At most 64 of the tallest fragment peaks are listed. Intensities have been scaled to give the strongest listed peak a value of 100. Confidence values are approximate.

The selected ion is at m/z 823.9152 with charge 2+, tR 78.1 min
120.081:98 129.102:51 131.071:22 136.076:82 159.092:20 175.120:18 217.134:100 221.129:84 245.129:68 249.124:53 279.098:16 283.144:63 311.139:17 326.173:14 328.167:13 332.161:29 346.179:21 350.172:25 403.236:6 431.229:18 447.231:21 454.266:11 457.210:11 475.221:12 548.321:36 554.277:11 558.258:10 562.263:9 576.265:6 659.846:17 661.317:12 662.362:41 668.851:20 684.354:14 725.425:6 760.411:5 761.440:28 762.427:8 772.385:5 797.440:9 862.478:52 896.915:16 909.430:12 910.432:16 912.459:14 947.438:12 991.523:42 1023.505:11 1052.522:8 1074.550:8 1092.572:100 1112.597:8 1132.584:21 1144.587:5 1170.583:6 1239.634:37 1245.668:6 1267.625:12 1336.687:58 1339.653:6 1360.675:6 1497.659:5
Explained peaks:
120.081  imm F
136.076  imm Y
175.120  y1
217.134  int. PF-28
221.129  int. FT-28
245.129  int. PF
249.124  int. FT
283.144  a2
311.139  b2
328.167  int. PFT-18
346.179  int. PFT
475.221  int. PFTE
548.321  y4
576.265  int. PFTET
659.846  y11-18^2
662.362  y5
668.851  y11^2
761.440  y6
862.478  y7
991.523  y8
1074.550  y9-18
1092.572  y9
1239.634  y10
1336.687  y11
First choice: FYPFTETVNPYLR, near certain
Monoisotopic mass: 1645.8140 Da | Intensity explained: 68% | Backbone bonds with an ion: 9 of 12 | Source protein: Uncharacterized J domain-containing protein PF3D7_1401100 (PF14_0013, Q8IM77) | Protein positions: 380-392 | Neutral mass: 1645.816 Da

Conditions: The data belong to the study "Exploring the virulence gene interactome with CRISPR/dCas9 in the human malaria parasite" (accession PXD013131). Species sampled: Plasmodium falciparum 3D7. Experimental condition: strain: 3D7. Protein cleavage by trypsin. Measured on Q Exactive HF-X (HCD).